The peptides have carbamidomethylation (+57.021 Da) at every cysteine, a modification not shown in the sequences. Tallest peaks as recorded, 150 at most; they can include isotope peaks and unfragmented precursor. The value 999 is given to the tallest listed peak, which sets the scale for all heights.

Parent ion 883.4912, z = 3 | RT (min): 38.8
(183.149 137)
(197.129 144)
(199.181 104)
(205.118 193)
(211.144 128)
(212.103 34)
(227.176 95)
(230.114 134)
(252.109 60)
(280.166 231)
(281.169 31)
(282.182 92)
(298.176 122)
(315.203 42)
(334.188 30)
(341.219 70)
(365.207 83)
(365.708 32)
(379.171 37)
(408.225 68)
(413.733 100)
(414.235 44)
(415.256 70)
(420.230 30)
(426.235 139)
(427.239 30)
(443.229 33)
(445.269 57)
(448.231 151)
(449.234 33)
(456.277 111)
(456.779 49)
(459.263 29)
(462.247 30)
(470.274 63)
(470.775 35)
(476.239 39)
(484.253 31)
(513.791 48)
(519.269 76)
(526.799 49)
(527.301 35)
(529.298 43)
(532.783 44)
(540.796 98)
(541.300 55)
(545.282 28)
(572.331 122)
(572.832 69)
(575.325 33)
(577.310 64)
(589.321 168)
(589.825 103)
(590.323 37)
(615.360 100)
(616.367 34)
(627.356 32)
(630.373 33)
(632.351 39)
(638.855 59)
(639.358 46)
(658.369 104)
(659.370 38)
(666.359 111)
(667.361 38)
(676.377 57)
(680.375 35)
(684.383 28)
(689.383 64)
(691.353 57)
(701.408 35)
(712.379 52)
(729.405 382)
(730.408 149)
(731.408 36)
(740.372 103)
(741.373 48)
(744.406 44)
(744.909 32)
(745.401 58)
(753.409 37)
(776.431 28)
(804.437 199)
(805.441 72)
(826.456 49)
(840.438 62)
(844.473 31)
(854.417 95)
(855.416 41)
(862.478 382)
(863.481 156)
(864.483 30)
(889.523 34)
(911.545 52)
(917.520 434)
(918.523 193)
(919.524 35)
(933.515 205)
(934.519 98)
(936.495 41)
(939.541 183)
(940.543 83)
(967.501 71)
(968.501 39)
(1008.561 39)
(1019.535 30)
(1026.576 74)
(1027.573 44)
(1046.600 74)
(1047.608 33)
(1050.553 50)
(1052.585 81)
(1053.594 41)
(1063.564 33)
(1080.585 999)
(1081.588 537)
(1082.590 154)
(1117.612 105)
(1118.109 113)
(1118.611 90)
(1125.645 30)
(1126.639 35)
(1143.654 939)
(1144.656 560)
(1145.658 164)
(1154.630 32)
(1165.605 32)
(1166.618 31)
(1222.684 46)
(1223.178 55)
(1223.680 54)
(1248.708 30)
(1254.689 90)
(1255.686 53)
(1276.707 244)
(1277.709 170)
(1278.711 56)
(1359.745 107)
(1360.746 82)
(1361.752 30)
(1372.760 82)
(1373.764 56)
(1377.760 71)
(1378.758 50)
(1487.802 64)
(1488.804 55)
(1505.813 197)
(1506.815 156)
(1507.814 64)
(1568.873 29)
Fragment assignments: 205.118 [y2]; 415.256 [y4]; 529.298 [y5]; 666.359 [y6]; 862.478 [y8]; 933.515 [y9]; 1046.600 [y10]; 1143.654 [y11]; 572.331 [y11^2]; 1372.760 [y13]; 1568.873 [y15]; 1154.630 [y21^2]; 227.176 [b2]; 341.219 [b3]; 676.377 [b6]; 804.437 [b7]; 917.520 [b8]; 459.263 [b8^2]; 1080.585 [b9]; 540.796 [b9^2]; 589.321 [b10^2]; 1276.707 [b11]; 638.855 [b11^2]; 1377.760 [b12]; 689.383 [b12^2]; 1505.813 [b13]; 753.409 [b13^2]; 1117.612 [b20^2]; 1222.684 [b22^2]; 844.473 [y8-18]; 1125.645 [y11-18]; 1254.689 [y12-17]; 627.356 [y12-18^2]; 776.431 [y15-17^2]; 658.369 [b6-18]; 1063.564 [b9-17]; 1359.745 [b12-18]; 680.375 [b12-18^2]; 1487.802 [b13-18]; 744.406 [b13-18^2]; 199.181 [a2]; 889.523 [a8]; 1052.585 [a9]; 1248.708 [a11]; 183.149 [int. PL-28]; 197.129 [int. PV]; 211.144 [int. PL]; 212.103 [int. NP]; 230.114 [int. TQ]; 252.109 [int. HN]; 280.166 [int. PVT-18]; 282.182 [int. PLA]; 298.176 [int. PVT]; 334.188 [int. PVH]; 426.235 [int. LNPT]; 448.231 [int. PVHN]; 462.247 [int. HNPI]; 545.282 [int. PVHNP]; 577.310 [int. PTHQI]; 615.360 [int. PLAPVH]; 740.372 [int. PTHQIY]; 281.169 [int. PVT-18 13C]; 427.239 [int. LNPT 13C]; 449.234 [int. PVHN 13C]; 541.300 [b9^2 13C]; 572.832 [y11^2 13C]; 589.825 [b10^2 13C]; 590.323 [b10^2 13C2]; 616.367 [int. PLAPVH 13C]; 639.358 [b11^2 13C]; 659.370 [b6-18 13C]; 667.361 [y6 13C]; 741.373 [int. PTHQIY 13C]; 744.909 [b13-18^2 13C]; 805.441 [b7 13C]; 863.481 [y8 13C]; 864.483 [y8 13C2]; 918.523 [b8 13C]; 919.524 [b8 13C2]; 934.519 [y9 13C]; 1047.608 [y10 13C]; 1053.594 [a9 13C]; 1081.588 [b9 13C]; 1082.590 [b9 13C2]; 1118.109 [b20^2 13C]; 1118.611 [b20^2 13C2]; 1144.656 [y11 13C]; 1145.658 [y11 13C2]; 1223.178 [b22^2 13C]; 1223.680 [b22^2 13C2]; 1255.686 [y12-17 13C]; 1277.709 [b11 13C]; 1278.711 [b11 13C2]; 1360.746 [b12-18 13C]; 1361.752 [b12-18 13C2]; 1373.764 [y13 13C]; 1378.758 [b12 13C]; 1488.804 [b13-18 13C]; 1506.815 [b13 13C]; 1507.814 [b13 13C2]
Sequence: LLNPTHQIYPVTQPLAPVHNPISV
Match probability: 99%
Other contenders: none
Theoretical neutral mass: 2647.4486 Da; Matched intensity: 79%; Bond coverage: 17 of 23; Source protein: Beta-casein (CSN2, P05814); Residues: 203-226

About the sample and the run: Organism of origin: Homo sapiens. Experimental condition: material: breast milk. Fragmentation by HCD.